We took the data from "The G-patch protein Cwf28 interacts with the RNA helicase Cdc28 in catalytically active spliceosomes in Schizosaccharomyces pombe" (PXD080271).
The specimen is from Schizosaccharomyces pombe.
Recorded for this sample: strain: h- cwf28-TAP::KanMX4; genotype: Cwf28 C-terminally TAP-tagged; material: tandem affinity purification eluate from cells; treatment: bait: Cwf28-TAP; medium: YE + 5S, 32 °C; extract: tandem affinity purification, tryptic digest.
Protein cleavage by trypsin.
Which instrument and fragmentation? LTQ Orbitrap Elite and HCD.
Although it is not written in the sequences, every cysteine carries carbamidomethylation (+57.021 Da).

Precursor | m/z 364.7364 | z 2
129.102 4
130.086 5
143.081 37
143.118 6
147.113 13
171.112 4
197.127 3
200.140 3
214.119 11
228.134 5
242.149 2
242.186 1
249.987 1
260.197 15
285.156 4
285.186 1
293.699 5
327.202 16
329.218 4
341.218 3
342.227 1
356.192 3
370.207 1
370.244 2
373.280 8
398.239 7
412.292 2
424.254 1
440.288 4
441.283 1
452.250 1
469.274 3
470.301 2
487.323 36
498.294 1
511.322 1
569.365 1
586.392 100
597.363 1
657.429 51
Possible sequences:
1. AAVNIIK, probability 0.99
Modified residues: none
Molecular formula: C33H61N9O9
Monoisotopic mass: 727.4592 Da
Error: -1.3 ppm
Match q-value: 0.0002
Source protein: Large ribosomal subunit protein eL32A (rpl3202, P79015)
Residues: 2-8
Organism: Schizosaccharomyces pombe
Order taken from the database: none
Matched peaks:
147.113	y1 +K
260.197	y2 +I
373.280	y3 +I
487.323	y4 +N
586.392	y5 +V
293.699	y5^2
657.429	y6 +A
329.218	y6^2
143.081	b2 +AA
242.149	b3 +V
356.192	b4 +N
469.274	b5 +I
129.102	y1-H2O
130.086	y1-NH3
242.186	y2-H2O
470.301	y4-NH3
569.365	y5-NH3
285.186	y5-NH3^2
452.250	b5-NH3
441.283	a5
143.118	int AV-CO
171.112	int AV
200.140	int NI-CO
214.119	int VN
228.134	int NI
285.156	int AVN
327.202	int VNI
341.218	int NII
398.239	int AVNI
440.288	int VNII